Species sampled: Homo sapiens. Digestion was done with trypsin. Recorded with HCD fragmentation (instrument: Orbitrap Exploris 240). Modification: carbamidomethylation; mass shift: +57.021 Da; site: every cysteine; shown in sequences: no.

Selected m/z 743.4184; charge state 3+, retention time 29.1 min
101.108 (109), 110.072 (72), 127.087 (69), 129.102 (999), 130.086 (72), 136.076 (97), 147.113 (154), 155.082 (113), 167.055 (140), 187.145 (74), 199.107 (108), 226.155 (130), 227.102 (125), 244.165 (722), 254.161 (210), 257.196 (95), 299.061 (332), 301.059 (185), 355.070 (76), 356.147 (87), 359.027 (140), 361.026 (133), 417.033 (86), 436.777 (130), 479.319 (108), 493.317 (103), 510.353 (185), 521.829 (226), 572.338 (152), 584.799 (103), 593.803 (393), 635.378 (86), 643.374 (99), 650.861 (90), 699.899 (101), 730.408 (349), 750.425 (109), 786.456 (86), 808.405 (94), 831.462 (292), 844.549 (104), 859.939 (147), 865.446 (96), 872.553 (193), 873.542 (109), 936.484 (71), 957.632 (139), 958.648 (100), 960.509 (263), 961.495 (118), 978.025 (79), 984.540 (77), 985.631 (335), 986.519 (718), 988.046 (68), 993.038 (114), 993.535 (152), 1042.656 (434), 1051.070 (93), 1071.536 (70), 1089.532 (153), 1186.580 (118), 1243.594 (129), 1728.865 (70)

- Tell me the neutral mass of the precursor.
  Applying (m/z − 1.00728) × 3 yields 2227.233 Da.

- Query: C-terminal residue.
  Lysine, written K.

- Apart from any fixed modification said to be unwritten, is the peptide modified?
  None to report.

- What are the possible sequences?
  KKPRPPPALGPEETSASAGLPK 0.99

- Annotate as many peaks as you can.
  101.108  a1
127.087  int(GP-CO)
129.102  b2^2
130.086  y1-NH3
147.113  y1
155.082  int(GP)
199.107  int(PE-CO)
226.155  y2-H2O
227.102  int(PE)
244.165  y2
254.161  int(PR)
257.196  b2
356.147  int(PEE)
436.777  b8^2
493.317  b9^2
510.353  b4
521.829  b10^2
572.338  y6
584.799  y12-H2O^2
593.803  y12^2
643.374  y7
730.408  y8
831.462  y9
844.549  a8
859.939  y18^2
872.553  b8
936.484  b19^2
957.632  a9
960.509  y10
978.025  y20-NH3^2
984.540  b20-NH3^2
985.631  b9
986.519  y20^2
993.038  b20^2
993.535  b20^2 iso1
1042.656  b10
1071.536  y11-H2O
1089.532  y11
1186.580  y12
1243.594  y13

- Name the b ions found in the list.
  b2, b4, b8, b9, b10, b19 and b20.

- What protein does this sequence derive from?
  Protein SET (SET, Q01105), residues 14 to 35.

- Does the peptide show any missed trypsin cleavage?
  1 altogether: after K1.